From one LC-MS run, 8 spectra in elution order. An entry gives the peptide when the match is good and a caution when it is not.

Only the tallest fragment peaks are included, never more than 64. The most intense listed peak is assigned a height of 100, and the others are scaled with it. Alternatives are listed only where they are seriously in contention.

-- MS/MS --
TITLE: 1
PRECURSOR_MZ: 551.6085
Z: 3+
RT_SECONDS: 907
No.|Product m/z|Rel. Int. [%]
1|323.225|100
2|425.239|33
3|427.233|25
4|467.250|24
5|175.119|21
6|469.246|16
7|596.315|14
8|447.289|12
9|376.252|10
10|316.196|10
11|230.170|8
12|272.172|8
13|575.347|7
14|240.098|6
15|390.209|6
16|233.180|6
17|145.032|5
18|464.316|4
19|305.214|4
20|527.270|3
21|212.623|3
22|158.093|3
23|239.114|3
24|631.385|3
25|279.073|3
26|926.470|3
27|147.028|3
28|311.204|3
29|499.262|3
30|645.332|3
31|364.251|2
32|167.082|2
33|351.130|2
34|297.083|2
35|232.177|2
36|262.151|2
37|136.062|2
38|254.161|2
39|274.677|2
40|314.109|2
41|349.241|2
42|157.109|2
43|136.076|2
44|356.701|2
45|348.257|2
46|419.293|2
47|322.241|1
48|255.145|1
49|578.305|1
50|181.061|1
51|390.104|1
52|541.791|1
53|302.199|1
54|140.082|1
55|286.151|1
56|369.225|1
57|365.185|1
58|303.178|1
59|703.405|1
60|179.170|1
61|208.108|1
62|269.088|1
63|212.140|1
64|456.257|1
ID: [+304.2071]-AAQQQQPSAS[+79.9663]PR [0.75] / [+304.2071]-AAQQQQPS[+79.9663]ASPR [0.25]
The peaks do not settle the modification site.
Source protein: Protein polybromo-1 (Pbrm1, F8VQD1)
Peak annotations for the leading candidate: [(175.12, "y1"), (272.17, "y2"), (376.25, "b1"), (447.29, "b2"), (575.35, "b3"), (703.41, "b4"), (157.11, "y1-H2O"), (158.09, "y1-NH3"), (254.16, "y2-H2O"), (255.15, "y2-NH3"), (499.26, "y5-H3PO4"), (596.32, "y6-H3PO4"), (348.26, "a1"), (419.29, "a2"), (305.21, "tag ion")]

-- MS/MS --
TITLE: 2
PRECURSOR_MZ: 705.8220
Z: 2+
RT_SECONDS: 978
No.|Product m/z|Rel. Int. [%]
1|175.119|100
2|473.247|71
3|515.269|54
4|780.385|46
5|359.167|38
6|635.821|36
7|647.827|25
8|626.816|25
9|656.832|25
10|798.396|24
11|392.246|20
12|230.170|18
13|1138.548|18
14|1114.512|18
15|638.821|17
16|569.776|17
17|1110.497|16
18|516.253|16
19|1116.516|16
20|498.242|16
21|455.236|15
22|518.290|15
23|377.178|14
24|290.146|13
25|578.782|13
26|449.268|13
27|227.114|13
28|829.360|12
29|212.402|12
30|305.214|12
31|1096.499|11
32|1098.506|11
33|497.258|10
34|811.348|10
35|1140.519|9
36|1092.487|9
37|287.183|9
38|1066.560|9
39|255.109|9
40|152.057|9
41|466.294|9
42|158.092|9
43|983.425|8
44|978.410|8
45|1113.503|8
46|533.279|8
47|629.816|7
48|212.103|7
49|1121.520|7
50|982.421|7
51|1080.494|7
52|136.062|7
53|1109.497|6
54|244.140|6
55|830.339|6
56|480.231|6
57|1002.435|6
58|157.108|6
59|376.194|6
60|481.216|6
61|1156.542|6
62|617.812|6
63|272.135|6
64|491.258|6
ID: [+304.2071]-SGSFDS[+79.9663]RDR [0.80] / [+304.2071]-SGS[+79.9663]FDSRDR [0.15]
The peaks do not settle the modification site.
Source protein: Zinc finger CCCH domain-containing protein 13 (Zc3h13, E9Q784)
Peak annotations for the leading candidate: [(175.12, "y1"), (290.15, "y2"), (392.25, "b1"), (449.27, "b2"), (798.40, "b5"), (157.11, "y1-H2O"), (158.09, "y1-NH3"), (272.14, "y2-H2O"), (515.27, "y4-H3PO4"), (518.29, "b3-H2O"), (780.39, "b5-H2O"), (1138.55, "b8-H3PO4"), (569.78, "b8-H3PO4++"), (656.83, "p-H3PO4++"), (305.21, "tag ion")]

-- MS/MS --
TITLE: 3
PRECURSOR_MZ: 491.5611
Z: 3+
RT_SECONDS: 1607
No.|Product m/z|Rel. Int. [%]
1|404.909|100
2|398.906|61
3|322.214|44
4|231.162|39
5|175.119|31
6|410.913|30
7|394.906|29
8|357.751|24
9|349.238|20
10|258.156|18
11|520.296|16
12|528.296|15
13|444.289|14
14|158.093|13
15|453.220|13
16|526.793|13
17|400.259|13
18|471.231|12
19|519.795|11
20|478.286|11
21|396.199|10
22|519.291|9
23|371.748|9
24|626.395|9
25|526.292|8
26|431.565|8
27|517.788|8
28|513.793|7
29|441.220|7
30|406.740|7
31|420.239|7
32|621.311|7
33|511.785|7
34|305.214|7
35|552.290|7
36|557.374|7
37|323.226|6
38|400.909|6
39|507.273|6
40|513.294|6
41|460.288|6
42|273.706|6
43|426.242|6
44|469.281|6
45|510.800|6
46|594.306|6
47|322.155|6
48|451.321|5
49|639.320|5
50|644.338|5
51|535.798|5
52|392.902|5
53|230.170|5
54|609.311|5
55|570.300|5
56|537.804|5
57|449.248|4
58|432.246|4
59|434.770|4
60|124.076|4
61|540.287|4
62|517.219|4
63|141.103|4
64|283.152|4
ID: [+304.2071]-RLS[+79.9663]VGS[+79.9663]SM[+15.9949]R [0.55] / [+304.2071]-RLS[+79.9663]VGSS[+79.9663]M[+15.9949]R [0.45]
The peaks do not settle the modification site.
Source protein: Large neutral amino acids transporter small subunit 4 (Slc43a2, Q8CGA3)
Peak annotations for the leading candidate: [(175.12, "y1"), (322.16, "y2"), (231.16, "b1++"), (449.25, "b5++"), (158.09, "y1-NH3"), (258.16, "y2-CH4SO"), (557.37, "b2-NH3"), (322.21, "b3-H3PO4++"), (371.75, "b4-H3PO4++"), (400.26, "b5-H3PO4++"), (305.21, "tag ion")]

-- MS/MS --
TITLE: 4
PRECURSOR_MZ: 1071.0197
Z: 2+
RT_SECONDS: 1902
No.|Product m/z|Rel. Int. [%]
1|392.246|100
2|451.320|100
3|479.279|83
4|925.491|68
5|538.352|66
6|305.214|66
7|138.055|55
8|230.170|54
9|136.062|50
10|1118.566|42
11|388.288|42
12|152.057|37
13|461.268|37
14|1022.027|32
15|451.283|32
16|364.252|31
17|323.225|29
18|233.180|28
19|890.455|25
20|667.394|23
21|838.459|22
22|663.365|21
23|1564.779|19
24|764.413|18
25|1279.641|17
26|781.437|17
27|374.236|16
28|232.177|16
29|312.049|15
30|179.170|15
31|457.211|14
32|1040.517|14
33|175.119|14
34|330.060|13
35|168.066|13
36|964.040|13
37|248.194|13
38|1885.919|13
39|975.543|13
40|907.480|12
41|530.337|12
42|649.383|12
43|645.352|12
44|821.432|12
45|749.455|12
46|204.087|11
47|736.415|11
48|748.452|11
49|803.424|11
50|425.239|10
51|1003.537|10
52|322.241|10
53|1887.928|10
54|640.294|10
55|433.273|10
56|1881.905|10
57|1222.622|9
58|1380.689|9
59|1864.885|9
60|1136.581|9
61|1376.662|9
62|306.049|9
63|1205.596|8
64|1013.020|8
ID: [+304.2071]-SSPSTGS[+79.9663]LDSGNESK[+304.2071] [0.99]
Mods: a TMTpro tag on the N-terminus, phosphorylation on S7 and a TMTpro tag on K15
Calculated monoisotopic mass: 2140.0182 Da
Precursor mass error: +3.1 ppm
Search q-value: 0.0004
Source protein: Arf-GAP with coiled-coil, ANK repeat and PH domain-containing protein 2 (Acap2, Q6ZQK5)
Peak annotations: [(451.32, "y1"), (538.35, "y2"), (667.39, "y3"), (781.44, "y4"), (838.46, "y5"), (925.49, "y6"), (1040.52, "y7"), (392.25, "b1"), (479.28, "b2"), (663.37, "b4"), (764.41, "b5"), (821.43, "b6"), (649.38, "y3-H2O"), (907.48, "y6-H2O"), (1136.58, "y8-NH3"), (1222.62, "y9-H3PO4"), (1279.64, "y10-H3PO4"), (1380.69, "y11-H3PO4"), (1564.78, "y13-H3PO4"), (461.27, "b2-H2O"), (645.35, "b4-H2O"), (803.42, "b6-H2O"), (890.46, "b7-H3PO4"), (1003.54, "b8-H3PO4"), (1118.57, "b9-H3PO4"), (1205.60, "b10-H3PO4"), (1376.66, "b12-H3PO4"), (364.25, "a1"), (451.28, "a2"), (736.42, "a5"), (1022.03, "p-H3PO4++"), (305.21, "tag ion")]

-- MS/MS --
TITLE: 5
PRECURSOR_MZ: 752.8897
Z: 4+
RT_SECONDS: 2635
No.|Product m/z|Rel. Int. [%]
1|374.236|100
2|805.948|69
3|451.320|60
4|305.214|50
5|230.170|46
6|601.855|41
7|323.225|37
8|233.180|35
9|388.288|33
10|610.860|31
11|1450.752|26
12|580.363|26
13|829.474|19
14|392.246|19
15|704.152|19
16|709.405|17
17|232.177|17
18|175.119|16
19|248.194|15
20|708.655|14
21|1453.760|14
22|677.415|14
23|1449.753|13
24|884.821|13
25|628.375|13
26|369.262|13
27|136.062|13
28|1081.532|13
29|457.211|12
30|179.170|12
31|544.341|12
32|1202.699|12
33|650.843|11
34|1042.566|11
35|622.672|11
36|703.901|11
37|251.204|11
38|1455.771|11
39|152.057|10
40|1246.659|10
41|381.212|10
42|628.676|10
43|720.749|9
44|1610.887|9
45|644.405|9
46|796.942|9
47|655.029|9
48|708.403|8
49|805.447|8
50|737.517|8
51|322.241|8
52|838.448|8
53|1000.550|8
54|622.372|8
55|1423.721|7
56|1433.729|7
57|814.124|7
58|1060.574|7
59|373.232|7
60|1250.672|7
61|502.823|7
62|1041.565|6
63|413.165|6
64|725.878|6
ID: [+304.2071]-S[+79.9663]PTK[+304.2071]T[+79.9663]DPK[+304.2071]NEEEEK[+304.2071] [0.55] / [+304.2071]-SPT[+79.9663]K[+304.2071]T[+79.9663]DPK[+304.2071]NEEEEK[+304.2071] [0.35] / [+304.2071]-S[+79.9663]PT[+79.9663]K[+304.2071]TDPK[+304.2071]NEEEEK[+304.2071] [0.05]
The peaks do not settle the modification site.
Peak annotations for the leading candidate: [(451.32, "y1"), (580.36, "y2"), (709.41, "y3"), (838.45, "y4"), (1081.53, "y6"), (1610.89, "y8"), (805.95, "y8++"), (796.94, "y8-H2O++"), (502.82, "b4-H3PO4++"), (650.84, "b6-H3PO4++"), (644.41, "int(PK[+304.2071]N)"), (305.21, "tag ion")]

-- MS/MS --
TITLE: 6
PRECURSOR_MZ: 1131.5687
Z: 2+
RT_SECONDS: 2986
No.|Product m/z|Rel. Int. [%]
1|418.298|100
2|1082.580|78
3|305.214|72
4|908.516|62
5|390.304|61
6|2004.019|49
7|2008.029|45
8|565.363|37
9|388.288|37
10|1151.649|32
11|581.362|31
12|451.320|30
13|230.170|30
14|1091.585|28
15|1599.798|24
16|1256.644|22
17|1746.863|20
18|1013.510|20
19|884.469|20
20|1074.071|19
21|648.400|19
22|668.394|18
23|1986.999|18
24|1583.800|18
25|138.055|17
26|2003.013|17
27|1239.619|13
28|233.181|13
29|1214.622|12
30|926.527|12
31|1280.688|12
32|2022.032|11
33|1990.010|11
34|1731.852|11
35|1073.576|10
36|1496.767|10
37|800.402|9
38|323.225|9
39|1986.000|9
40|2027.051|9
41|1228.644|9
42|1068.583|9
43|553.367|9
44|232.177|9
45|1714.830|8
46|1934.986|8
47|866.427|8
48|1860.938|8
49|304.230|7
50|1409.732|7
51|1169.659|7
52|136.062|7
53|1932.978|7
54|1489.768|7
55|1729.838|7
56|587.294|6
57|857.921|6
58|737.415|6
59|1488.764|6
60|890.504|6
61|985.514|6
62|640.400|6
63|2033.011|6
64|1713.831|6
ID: [+304.2071]-LYSSEESRPYT[+79.9663]NK[+304.2071] [0.99]
Mods: a TMTpro tag on the N-terminus, phosphorylation on T11 and a TMTpro tag on K13
Calculated monoisotopic mass: 2261.1226 Da
Precursor mass error: +0.1 ppm
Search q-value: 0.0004
Source protein: Cyclin-dependent kinase 13 (Cdk13, Q69ZA1)
Peak annotations: [(451.32, "y1"), (565.36, "y2"), (418.30, "b1"), (581.36, "b2"), (668.39, "b3"), (884.47, "b5"), (1013.51, "b6"), (1256.64, "b8"), (648.40, "y3-H3PO4"), (908.52, "y5-H3PO4"), (1151.65, "y7-H3PO4"), (1280.69, "y8-H3PO4"), (1409.73, "y9-H3PO4"), (1496.77, "y10-H3PO4"), (1583.80, "y11-H3PO4"), (1746.86, "y12-H3PO4"), (737.42, "b4-H2O"), (1239.62, "b8-NH3"), (1599.80, "b11-H3PO4"), (800.40, "b11-H3PO4++"), (1713.83, "b12-H3PO4"), (390.30, "a1"), (553.37, "a2"), (640.40, "a3"), (985.51, "a6"), (1228.64, "a8"), (1082.58, "p-H3PO4++"), (305.21, "tag ion"), (1714.83, "b12-H3PO4 isotope")]

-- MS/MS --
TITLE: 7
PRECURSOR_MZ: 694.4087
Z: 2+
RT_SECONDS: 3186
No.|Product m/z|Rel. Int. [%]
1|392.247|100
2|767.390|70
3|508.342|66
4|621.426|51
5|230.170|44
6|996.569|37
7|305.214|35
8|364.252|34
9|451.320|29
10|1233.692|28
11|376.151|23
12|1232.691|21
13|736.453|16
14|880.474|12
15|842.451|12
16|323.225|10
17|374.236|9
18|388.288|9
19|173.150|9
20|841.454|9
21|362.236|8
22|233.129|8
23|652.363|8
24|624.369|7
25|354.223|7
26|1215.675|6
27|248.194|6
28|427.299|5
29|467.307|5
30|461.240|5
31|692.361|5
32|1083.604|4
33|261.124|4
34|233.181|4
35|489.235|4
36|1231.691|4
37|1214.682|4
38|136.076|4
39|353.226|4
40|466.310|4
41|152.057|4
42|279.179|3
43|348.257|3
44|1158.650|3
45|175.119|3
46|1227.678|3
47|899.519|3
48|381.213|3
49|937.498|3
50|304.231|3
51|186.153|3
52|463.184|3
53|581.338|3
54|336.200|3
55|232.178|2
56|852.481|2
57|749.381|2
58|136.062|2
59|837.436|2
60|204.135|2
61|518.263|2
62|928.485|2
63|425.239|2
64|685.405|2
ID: [+304.2071]-SPYDIGK[+304.2071] [0.99]
Mods: a TMTpro tag on the N-terminus and a TMTpro tag on K7
Calculated monoisotopic mass: 1386.8004 Da
Precursor mass error: +1.8 ppm
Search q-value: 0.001
Peak annotations: [(451.32, "y1"), (508.34, "y2"), (621.43, "y3"), (736.45, "y4"), (899.52, "y5"), (996.57, "y6"), (392.25, "b1"), (652.36, "b3"), (767.39, "b4"), (880.47, "b5"), (937.50, "b6"), (749.38, "b4-H2O"), (364.25, "a1"), (624.37, "a3"), (852.48, "a5"), (685.41, "p-H2O++"), (233.13, "int(PY-CO)"), (261.12, "int(PY)"), (376.15, "int(PYD)"), (489.24, "int(PYDI)"), (136.08, "Y immonium"), (305.21, "tag ion")]

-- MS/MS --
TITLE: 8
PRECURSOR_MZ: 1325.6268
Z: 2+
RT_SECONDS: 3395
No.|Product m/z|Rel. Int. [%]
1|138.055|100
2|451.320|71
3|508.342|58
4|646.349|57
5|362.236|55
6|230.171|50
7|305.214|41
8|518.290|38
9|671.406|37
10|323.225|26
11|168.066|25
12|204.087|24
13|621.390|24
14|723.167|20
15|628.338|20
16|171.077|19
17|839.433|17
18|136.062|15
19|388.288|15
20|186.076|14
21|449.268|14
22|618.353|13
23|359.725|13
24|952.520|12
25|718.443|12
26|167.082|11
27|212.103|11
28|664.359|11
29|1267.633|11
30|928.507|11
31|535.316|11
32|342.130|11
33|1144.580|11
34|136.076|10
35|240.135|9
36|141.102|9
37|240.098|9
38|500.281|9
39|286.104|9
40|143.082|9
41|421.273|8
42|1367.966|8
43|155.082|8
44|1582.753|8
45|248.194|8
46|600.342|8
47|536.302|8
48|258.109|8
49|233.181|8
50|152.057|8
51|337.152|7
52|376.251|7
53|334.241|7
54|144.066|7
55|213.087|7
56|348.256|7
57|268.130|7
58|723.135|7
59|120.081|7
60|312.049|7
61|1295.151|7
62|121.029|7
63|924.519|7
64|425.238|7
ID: [+304.2071]-GSSQPNLS[+79.9663]TSYSEQEYGK[+304.2071] [0.50] / [+304.2071]-GSSQPNLST[+79.9663]SYSEQEYGK[+304.2071] [0.20] / [+304.2071]-GSS[+79.9663]QPNLSTSYSEQEYGK[+304.2071] [0.15] / [+304.2071]-GSSQPNLSTS[+79.9663]YSEQEYGK[+304.2071] [0.10]
The peaks do not settle the modification site.
Source protein: Epsin-2 (Epn2, Q8CHU3)
Peak annotations for the leading candidate: [(451.32, "y1"), (508.34, "y2"), (671.41, "y3"), (928.51, "y5"), (1144.58, "y7"), (362.24, "b1"), (449.27, "b2"), (536.30, "b3"), (664.36, "b4"), (518.29, "b3-H2O"), (646.35, "b4-H2O"), (334.24, "a1"), (421.27, "a2"), (136.08, "Y immonium"), (305.21, "tag ion")]

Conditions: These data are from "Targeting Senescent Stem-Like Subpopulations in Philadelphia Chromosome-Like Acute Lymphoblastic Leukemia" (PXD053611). This sample is of Mus musculus origin. Recorded for this sample: run type: fraction series; material: leukemia cells from xenograft; health: CRLF2-rearranged Ph-like B-cell acute lymphoblastic leukemia; treatment: ruxolitinib in vivo; extract: TiO2 phosphopeptide enrichment; mixed channels: ruxolitinib 0, 3, 7, 28, 56 days in two xenograft models; fraction: 17. The digestion used trypsin. Acquired on Q Exactive HF with HCD.